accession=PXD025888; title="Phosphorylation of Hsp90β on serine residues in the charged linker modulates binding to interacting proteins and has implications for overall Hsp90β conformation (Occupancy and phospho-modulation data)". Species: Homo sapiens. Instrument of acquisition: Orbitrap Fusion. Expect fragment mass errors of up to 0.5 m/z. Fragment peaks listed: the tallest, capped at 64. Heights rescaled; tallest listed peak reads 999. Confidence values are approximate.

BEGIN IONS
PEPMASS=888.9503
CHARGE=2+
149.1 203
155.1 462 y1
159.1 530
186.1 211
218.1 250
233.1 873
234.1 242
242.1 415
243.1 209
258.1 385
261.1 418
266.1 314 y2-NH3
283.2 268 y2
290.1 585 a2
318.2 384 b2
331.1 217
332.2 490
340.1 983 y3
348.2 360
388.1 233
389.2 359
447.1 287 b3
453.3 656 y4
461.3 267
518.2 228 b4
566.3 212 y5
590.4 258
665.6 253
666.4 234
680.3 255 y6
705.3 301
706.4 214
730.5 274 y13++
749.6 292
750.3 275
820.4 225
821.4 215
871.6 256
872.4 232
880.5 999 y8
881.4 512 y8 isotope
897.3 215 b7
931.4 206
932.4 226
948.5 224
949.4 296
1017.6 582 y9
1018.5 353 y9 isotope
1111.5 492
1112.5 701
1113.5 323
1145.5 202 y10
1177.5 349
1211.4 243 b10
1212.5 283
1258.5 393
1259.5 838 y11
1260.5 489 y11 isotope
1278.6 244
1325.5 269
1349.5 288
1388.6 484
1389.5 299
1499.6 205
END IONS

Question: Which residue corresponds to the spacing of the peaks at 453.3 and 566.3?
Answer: The spacing comes out at 113.0. That corresponds to leucine or isoleucine (L/I), residue mass 113.1.

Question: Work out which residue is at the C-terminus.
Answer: Lysine, symbol K.

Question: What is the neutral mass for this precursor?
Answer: The expression (m/z − 1.00728) × 2 evaluates to 1775.886 Da.

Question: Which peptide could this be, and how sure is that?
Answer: WMEANQHSLNILGQK(+8)
Estimated confidence: very strong

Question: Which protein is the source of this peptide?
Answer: RNA-binding protein 10 (RBM10, P98175), residues 187 to 201.

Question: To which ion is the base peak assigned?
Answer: The ion y8 accounts for m/z 880.5: the last 8 residues (SLNILGQK), charge 1+.